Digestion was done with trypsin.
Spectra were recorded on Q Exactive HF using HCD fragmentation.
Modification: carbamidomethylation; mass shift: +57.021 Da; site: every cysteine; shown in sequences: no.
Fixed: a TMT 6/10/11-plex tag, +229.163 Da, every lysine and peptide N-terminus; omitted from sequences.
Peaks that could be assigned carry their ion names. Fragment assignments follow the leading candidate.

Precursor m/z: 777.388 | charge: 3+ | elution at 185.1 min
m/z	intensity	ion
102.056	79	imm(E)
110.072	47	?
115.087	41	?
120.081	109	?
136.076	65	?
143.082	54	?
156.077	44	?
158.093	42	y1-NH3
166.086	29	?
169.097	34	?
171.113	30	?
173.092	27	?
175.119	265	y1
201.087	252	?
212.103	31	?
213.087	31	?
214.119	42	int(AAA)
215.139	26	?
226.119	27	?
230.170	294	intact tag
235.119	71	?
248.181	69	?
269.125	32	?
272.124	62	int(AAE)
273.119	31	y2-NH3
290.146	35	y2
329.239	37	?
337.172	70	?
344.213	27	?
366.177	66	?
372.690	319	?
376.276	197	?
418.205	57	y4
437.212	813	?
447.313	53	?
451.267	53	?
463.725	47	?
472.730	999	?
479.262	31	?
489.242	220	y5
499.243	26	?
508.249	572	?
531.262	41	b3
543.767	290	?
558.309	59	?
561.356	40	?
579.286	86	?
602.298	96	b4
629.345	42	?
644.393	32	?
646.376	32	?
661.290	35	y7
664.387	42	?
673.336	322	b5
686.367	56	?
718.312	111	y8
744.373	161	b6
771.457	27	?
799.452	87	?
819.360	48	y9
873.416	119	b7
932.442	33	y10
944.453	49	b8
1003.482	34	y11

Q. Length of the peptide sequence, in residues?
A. Length: 24 residues.

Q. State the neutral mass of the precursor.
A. The calculation (m/z − 1.00728) × 3 returns 2329.142 Da.

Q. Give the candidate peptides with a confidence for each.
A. EGDAAAEAAAAAVAITGGDAGADR
Probability: 99%
Alternatives: none found

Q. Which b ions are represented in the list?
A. b3, b4, b5, b6, b7 and b8.

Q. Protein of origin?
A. protochlorophyllide reductase (EMIHUDRAFT_113752, R1F2V3), residues 173 to 196.